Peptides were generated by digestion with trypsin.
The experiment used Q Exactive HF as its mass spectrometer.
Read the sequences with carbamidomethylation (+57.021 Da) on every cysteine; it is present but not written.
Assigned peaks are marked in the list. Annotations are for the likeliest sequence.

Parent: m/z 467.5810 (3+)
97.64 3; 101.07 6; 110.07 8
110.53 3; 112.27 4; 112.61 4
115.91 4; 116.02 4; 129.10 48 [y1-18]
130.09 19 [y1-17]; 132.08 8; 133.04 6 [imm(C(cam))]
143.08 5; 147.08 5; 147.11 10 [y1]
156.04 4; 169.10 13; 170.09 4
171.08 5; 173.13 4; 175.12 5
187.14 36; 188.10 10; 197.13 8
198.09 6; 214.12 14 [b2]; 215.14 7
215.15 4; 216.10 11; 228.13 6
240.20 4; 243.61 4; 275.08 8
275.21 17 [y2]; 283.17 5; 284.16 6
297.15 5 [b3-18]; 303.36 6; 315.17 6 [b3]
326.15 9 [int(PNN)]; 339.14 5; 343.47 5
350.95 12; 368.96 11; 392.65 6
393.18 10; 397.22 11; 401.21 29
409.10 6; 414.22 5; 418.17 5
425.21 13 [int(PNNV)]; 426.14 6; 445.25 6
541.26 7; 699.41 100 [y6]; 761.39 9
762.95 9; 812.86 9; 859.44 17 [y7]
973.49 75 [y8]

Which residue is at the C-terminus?
Lysine, symbol K.

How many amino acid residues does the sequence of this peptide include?
A total of 12 residues.

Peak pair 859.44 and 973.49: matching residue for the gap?
Measured gap 114.05 versus residue mass 114.04: a match to asparagine (N).

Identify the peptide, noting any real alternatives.
VNTLNCPNNVKK
Estimated probability: 99%

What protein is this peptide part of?
Putative 60s ribosomal protein L23a (G4V6P4), residues 165 to 176.

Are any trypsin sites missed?
1; cleavage was missed after K11.

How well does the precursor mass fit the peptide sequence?
By calculation the m/z is 467.5820, which means an error of -2.1 ppm.

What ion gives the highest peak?
The peak at m/z 699.41 is the ion y6, which here means the last 6 residues (PNNVKK), charge 1+.